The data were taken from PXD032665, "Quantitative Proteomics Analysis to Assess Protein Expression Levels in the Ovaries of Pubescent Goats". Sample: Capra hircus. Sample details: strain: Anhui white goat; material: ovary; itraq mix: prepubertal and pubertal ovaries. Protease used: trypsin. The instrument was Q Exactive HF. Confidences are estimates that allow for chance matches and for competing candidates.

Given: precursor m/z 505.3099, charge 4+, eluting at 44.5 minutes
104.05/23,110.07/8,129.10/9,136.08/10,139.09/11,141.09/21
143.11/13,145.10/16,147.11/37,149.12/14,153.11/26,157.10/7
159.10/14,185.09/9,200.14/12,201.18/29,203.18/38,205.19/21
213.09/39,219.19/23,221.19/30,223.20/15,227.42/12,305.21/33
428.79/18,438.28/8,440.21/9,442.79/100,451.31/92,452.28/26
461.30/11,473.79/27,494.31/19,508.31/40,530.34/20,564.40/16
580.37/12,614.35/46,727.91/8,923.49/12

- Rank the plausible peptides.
  * [iTRAQ8plex]-FK[iTRAQ8plex]MPDINIK[iTRAQ8plex] | confident

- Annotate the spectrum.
  104.05 is imm(M), 305.21 is whole tag, 440.21 is internal-PDIN, 442.79 is b_2++, 451.31 is y_1+, 452.28 is b_1+, 508.31 is b_3++, 564.40 is y_2+, 614.35 is b_5++, 727.91 is b_7++

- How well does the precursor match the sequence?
  theoretical_mz=505.3113; error=-2.8 ppm.

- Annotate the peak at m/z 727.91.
  m/z 727.91 is due to b_7++, that is, the first 7 residues (FKMPDIN), charge 2+.